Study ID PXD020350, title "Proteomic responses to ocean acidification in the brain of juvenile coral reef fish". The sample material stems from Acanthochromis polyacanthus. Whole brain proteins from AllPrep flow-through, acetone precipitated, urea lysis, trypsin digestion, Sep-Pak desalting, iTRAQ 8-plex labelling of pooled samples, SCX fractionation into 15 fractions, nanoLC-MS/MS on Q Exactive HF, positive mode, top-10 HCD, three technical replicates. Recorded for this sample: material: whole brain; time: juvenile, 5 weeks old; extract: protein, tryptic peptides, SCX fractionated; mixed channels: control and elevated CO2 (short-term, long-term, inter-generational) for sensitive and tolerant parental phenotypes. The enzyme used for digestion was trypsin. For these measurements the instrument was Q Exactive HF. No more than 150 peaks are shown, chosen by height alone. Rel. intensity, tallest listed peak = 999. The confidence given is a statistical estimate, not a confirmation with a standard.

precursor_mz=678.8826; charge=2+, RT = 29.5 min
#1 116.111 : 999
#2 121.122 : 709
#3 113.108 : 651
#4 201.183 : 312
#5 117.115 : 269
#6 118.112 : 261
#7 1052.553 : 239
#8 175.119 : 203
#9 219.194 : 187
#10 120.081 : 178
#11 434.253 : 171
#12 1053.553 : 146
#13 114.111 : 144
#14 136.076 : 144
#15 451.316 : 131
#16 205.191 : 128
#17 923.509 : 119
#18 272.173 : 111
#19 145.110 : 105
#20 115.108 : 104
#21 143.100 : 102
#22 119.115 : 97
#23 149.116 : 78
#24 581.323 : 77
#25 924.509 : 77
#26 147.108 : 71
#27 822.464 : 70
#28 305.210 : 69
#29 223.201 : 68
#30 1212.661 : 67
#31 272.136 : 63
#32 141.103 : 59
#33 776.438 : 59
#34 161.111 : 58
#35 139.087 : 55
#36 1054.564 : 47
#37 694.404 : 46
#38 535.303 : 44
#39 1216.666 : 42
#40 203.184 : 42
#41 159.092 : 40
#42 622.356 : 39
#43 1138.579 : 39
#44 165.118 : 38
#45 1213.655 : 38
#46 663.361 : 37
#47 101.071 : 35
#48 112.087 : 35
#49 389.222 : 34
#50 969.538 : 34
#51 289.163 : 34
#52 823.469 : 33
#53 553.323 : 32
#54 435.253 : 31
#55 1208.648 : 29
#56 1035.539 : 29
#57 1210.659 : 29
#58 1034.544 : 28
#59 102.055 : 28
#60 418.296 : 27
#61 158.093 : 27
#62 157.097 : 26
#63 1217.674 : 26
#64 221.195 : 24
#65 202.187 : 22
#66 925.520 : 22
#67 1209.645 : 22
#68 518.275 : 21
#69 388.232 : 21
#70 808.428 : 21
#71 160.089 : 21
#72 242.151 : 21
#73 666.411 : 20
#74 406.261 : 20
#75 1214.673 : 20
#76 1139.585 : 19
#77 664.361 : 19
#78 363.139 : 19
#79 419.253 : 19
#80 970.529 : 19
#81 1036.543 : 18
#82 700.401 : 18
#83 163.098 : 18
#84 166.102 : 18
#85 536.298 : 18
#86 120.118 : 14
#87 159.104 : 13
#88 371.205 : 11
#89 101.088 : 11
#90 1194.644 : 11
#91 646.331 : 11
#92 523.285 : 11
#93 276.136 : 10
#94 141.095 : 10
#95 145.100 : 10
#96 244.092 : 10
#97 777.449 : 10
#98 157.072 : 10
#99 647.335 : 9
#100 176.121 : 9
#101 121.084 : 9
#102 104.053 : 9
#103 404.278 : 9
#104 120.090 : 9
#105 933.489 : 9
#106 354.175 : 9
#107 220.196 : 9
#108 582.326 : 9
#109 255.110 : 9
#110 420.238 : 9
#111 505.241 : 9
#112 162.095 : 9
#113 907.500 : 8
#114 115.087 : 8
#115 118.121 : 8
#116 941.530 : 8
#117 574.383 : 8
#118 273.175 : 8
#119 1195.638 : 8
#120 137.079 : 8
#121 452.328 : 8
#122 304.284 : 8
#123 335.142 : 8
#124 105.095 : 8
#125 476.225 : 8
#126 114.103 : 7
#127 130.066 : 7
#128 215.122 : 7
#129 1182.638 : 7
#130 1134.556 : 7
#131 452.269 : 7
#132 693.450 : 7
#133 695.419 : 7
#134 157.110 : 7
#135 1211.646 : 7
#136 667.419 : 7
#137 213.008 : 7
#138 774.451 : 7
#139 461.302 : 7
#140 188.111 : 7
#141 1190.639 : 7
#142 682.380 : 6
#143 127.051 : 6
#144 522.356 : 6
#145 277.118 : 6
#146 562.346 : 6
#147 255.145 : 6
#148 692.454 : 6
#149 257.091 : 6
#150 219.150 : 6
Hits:
1) [+304.2054]-EFLQFVNR | 99%
Mods: an iTRAQ 8-plex tag on the N-terminus | Calculated monoisotopic mass: 1355.7504 Da | Mass error: +0.2 ppm | Cleavages seen: 7 of 7 | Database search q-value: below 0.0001 | Stretches of unproven order: none
Annotated peaks:
101.071  imm(Q)
102.055  imm(E)
112.087  imm(R-NH3)
113.108  reporter
114.103  reporter
114.111  reporter
115.108  reporter
116.111  reporter
117.115  reporter
118.112  reporter
118.121  reporter
119.115  reporter
120.118  reporter
121.122  reporter
157.110  y1-H2O
158.093  y1-NH3
175.119  y1
176.121  y1 13C
272.136  y2-NH3
289.163  y2
305.210  cleaved tag
371.205  y3-NH3
388.232  y3
406.261  a1
434.253  b1
435.253  b1 13C
518.275  y4-NH3
535.303  y4
553.323  a2
581.323  b2
582.326  b2 13C
646.331  y5-NH3
647.335  y5-NH3 13C
663.361  y5
664.361  y5 13C
666.411  a3
667.419  a3 13C
694.404  b3
776.438  y6
822.464  b4
823.469  b4 13C
923.509  y7
924.509  y7 13C
925.520  y7 13C2
969.538  b5
1182.638  b7